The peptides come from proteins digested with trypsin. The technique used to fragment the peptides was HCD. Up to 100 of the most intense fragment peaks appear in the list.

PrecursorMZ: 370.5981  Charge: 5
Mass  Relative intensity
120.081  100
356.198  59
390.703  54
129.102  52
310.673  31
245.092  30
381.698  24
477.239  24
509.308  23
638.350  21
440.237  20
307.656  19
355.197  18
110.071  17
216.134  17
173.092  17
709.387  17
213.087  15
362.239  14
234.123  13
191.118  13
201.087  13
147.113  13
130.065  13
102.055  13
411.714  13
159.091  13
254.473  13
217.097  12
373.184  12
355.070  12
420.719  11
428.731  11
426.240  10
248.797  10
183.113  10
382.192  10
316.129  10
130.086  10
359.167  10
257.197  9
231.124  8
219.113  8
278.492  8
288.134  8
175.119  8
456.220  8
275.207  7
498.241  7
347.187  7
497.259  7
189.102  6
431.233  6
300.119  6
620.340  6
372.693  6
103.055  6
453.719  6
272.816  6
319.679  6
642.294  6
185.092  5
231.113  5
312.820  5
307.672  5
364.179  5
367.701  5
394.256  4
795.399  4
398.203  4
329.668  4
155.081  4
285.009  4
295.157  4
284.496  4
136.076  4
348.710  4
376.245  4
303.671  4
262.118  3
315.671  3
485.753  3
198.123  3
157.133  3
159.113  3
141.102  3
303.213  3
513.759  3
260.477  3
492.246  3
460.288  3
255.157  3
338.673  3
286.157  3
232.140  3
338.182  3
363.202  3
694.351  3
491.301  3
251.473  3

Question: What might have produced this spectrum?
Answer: KKHPDSSVNFAEFSKK, confident, 99%

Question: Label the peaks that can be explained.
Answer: 147.113 y1; 275.207 y2; 362.239 y3; 509.308 y4; 255.157 y4++; 638.350 y5; 319.679 y5++; 709.387 y6; 355.197 y6++; 428.731 y7++; 286.157 y7+++; 485.753 y8++; 257.197 b2; 129.102 b2++; 394.256 b3; 303.671 b5++; 347.187 b6++; 390.703 b7++; 440.237 b8++; 497.259 b9++; 130.086 y1-NH3; 491.301 y4-H2O; 620.340 y5-H2O; 310.673 y5-H2O++; 477.239 y8-NH3++; 376.245 b3-H2O; 295.157 b5-NH3++; 338.182 b6-H2O++; 338.673 b6-NH3++; 381.698 b7-H2O++; 382.192 b7-NH3++; 431.233 b8-H2O++; 173.092 int AE-CO; 185.092 int PD-CO; 191.118 int FA-CO; 198.123 int SK-H2O; 201.087 int AE; 213.087 int PD; 216.134 int SK; 219.113 int FA; 234.123 int NF-CO; 262.118 int NF; 300.119 int PDS; 363.202 int FSK; 492.246 int EFSK; 102.055 immonium E; 110.071 immonium H; 120.081 immonium F

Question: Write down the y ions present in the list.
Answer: y1, y2, y3, y4, y5, y6, y7 and y8.